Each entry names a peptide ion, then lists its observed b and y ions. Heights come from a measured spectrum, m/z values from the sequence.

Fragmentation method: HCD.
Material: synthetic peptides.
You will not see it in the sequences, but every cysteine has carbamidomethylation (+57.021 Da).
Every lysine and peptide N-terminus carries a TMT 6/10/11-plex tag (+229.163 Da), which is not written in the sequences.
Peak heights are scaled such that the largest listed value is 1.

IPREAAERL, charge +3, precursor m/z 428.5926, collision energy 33
• 132.102 <0.125> [y1+]
• 244.645 <0.042> [y4++]
• 288.203 <0.271> [y2+]
• 298.708 <0.438> [b3++]
• 343.254 <1.000> [b1+]
• 363.229 <0.167> [b4++]
• 398.748 <0.125> [b5++]
• 417.246 <0.250> [y3+]
• 434.266 <0.375> [b6++]
• 471.262 <0.438> [y8++]
• 488.283 <0.458> [y4+]
• 498.787 <0.792> [b7++]
• 559.320 <0.417> [y5+]
• 688.362 <0.250> [y6+]

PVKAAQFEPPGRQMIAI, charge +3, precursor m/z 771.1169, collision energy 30
• 132.102 <0.020> [y1+]
• 203.139 <0.040> [y2+]
• 316.223 <0.010> [y3+]
• 392.278 <0.030> [b3++]
• 426.291 <0.030> [b2+]
• 427.797 <0.090> [b4++]
• 463.315 <0.160> [b5++]
• 491.779 <0.190> [y9++]
• 527.345 <0.280> [b6++]
• 600.879 <0.180> [b7++]
• 665.400 <1.000> [b8++]
• 713.927 <0.080> [b9++]
• 762.453 <0.050> [b10++]
• 885.497 <0.070> [y8+]
• 943.530 <0.040> [y15++]
• 982.550 <0.350> [y9+]
• 998.564 <0.040> [b14++]
• 1055.106 <0.040> [b15++]
• 1090.624 <0.020> [b16++]
• 1111.593 <0.030> [y10+]
• 1258.661 <0.050> [y11+]
• 1329.793 <0.040> [b8+]
• 1386.720 <0.020> [y12+]

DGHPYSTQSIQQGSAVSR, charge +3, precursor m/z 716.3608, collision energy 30
• 175.119 <0.120> [y1+]
• 262.151 <0.100> [y2+]
• 270.142 <0.090> [b3++]
• 318.669 <0.090> [b4++]
• 345.197 <0.060> [b1+]
• 361.219 <0.050> [y3+]
• 400.200 <0.350> [b5++]
• 402.219 <0.070> [b2+]
• 416.717 <0.030> [y8++]
• 432.257 <0.070> [y4+]
• 443.716 <0.290> [b6++]
• 494.240 <0.080> [b7++]
• 519.289 <0.080> [y5+]
• 539.278 <1.000> [b3+]
• 558.270 <0.330> [b8++]
• 576.310 <0.520> [y6+]
• 601.786 <0.490> [b9++]
• 658.328 <0.100> [b10++]
• 704.369 <0.700> [y7+]
• 722.357 <0.230> [b11++]
• 786.386 <0.080> [b12++]
• 799.394 <0.140> [b5+]
• 804.902 <0.150> [y15++]
• 832.427 <0.680> [y8+]
• 858.413 <0.030> [b14++]
• 886.426 <0.060> [b6+]
• 945.511 <0.270> [y9+]
• 987.473 <0.050> [b7+]
• 1032.543 <0.460> [y10+]
• 1115.532 <0.040> [b8+]
• 1160.602 <0.140> [y11+]
• 1202.564 <0.040> [b9+]
• 1261.650 <0.120> [y12+]
• 1315.648 <0.040> [b10+]
• 1348.682 <0.200> [y13+]

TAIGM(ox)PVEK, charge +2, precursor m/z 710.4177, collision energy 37
• 331.218 <0.490> [b1+]
• 351.223 <0.030> [y4++]
• 376.276 <0.580> [y1+]
• 402.255 <0.870> [b2+]
• 505.318 <0.320> [y2+]
• 515.339 <0.570> [b3+]
• 545.312 <0.030> [y8++]
• 572.361 <0.470> [b4+]
• 604.387 <0.050> [y3+]
• 701.440 <1.000> [y4+]
• 719.396 <0.190> [b5+]
• 848.475 <0.010> [y5+]
• 905.496 <0.060> [y6+]
• 915.517 <0.020> [b7+]
• 1018.580 <0.020> [y7+]
• 1044.560 <0.020> [b8+]
• 1089.618 <0.020> [y8+]

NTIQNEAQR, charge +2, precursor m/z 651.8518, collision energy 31
• 175.119 <0.593> [y1+]
• 303.178 <0.074> [y2+]
• 344.213 <0.333> [b1+]
• 374.215 <0.556> [y3+]
• 445.261 <0.333> [b2+]
• 503.257 <0.111> [y4+]
• 558.345 <0.629> [b3+]
• 617.300 <0.185> [y5+]
• 686.403 <0.593> [b4+]
• 745.359 <0.333> [y6+]
• 800.446 <0.370> [b5+]
• 858.443 <0.407> [y7+]
• 929.489 <1.000> [b6+]
• 959.490 <0.704> [y8+]
• 1000.526 <0.667> [b7+]
• 1128.585 <0.593> [b8+]

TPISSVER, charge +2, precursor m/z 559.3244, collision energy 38
• 175.119 <0.910> [y1+]
• 304.162 <0.050> [y2+]
• 331.218 <0.880> [b1+]
• 394.219 <0.020> [y7++]
• 403.230 <0.030> [y3+]
• 428.271 <0.010> [b2+]
• 490.262 <0.040> [y4+]
• 541.355 <0.130> [b3+]
• 577.294 <0.120> [y5+]
• 628.387 <0.130> [b4+]
• 690.378 <0.050> [y6+]
• 715.419 <0.310> [b5+]
• 787.431 <1.000> [y7+]
• 814.487 <0.140> [b6+]
• 943.530 <0.190> [b7+]